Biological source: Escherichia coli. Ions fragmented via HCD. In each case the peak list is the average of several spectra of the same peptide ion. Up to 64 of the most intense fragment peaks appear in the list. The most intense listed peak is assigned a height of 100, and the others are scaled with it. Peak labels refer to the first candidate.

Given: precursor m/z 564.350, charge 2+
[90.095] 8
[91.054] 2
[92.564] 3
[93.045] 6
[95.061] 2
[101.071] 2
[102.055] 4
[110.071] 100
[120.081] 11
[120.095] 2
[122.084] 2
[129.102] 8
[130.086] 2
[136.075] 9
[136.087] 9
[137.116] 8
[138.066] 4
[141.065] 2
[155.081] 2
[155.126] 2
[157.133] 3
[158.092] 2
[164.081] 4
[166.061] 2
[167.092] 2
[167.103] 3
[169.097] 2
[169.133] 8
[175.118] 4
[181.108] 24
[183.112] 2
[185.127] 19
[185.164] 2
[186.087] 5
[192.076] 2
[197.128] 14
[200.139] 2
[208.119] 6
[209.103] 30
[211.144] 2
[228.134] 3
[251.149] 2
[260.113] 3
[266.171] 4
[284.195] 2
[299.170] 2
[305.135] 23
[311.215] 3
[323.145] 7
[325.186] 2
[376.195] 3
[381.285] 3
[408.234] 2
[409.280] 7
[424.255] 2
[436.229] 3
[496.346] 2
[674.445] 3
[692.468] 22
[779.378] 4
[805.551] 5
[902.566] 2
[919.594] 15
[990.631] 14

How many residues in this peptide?
Its length is 10 residues.

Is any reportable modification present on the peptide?
Yes, as follows: a heavy SILAC label on R10.

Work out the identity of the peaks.
y1 +R[Label:13C(6)15N(4)] (185.127); y2 +V (284.195); y4 +LV (496.346); y6 +PV (692.468); y7 +L (805.551); y8 +N (919.594); y9 +A (990.631); b2 +HA (209.103); b3 +N (323.145); b4 +L (436.229); y8-NH3 (902.566); b3-H2O (305.135); a2 (181.108); a4 (408.234); internal AN-CO (158.092); internal PV-CO (169.133); internal AN (186.087); internal PV (197.128); internal NL-CO (200.139); internal LP (211.144); internal NL (228.134); internal ANL (299.170); internal NLP (325.186); internal PVLV (409.280); internal NLPV (424.255); imm H (110.071)

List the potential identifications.
HANLPVLVVR[Label:13C(6)15N(4)]
ID confidence: 99%
Next best: none

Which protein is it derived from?
Universal stress protein UP12 (uspG, P39177), residues 133 to 142.

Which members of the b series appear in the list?
b2, b3 and b4.

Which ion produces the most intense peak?
m/z 110.071 corresponds to imm H, i.e. the immonium ion of histidine.